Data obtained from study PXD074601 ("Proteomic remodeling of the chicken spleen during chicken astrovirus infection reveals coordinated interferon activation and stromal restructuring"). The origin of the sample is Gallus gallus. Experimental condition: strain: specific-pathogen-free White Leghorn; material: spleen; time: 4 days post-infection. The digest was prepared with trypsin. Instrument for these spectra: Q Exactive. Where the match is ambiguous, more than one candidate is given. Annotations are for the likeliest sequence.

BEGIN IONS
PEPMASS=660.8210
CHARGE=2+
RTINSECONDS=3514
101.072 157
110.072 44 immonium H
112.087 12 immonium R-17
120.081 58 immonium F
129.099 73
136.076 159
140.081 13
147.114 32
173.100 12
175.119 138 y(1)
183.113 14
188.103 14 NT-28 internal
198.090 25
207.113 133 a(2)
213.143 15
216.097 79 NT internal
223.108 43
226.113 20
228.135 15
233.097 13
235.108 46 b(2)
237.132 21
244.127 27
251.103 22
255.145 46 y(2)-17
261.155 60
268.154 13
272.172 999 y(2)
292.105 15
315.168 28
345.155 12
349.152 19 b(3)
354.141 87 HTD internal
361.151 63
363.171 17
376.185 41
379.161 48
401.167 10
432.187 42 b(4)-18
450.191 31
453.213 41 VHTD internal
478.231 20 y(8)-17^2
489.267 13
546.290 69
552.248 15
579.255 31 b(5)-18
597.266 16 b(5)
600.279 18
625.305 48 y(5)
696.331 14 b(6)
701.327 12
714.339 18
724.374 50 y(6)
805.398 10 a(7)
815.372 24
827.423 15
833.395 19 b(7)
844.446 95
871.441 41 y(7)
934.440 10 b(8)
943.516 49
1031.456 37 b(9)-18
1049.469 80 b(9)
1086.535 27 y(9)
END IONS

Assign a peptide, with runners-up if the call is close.
SFNTFVHTDPR (high)

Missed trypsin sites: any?
Count: 0.

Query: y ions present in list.
y1, y2, y5, y6, y7 and y9.

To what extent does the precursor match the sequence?
The mass error is +1.2 ppm, as the calculated m/z is 660.8202.

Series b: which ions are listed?
b2, b3, b5, b6, b7, b8 and b9.